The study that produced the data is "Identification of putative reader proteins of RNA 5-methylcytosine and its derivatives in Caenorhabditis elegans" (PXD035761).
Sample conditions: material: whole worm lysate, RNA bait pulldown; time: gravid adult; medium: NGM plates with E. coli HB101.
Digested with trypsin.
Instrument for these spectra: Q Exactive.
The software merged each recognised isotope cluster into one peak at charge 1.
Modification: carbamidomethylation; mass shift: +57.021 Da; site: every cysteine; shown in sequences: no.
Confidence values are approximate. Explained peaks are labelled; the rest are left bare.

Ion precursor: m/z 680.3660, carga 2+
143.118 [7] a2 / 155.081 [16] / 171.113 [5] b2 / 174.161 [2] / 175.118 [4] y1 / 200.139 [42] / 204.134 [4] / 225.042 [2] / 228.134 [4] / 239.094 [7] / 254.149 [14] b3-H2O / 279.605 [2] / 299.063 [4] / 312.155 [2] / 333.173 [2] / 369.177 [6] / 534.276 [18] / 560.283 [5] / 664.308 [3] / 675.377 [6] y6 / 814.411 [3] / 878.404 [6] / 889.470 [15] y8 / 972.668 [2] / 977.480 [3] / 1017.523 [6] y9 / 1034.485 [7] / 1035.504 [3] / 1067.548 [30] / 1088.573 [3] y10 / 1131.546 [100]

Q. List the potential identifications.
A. AVTAQDVTQALSR
Confidence: 0.99

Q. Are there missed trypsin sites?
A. It has none.

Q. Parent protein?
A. Peptidase_M16 domain-containing protein (ucr-2.1, G5EDD1), residues 390 to 402.

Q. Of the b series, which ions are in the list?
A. b2.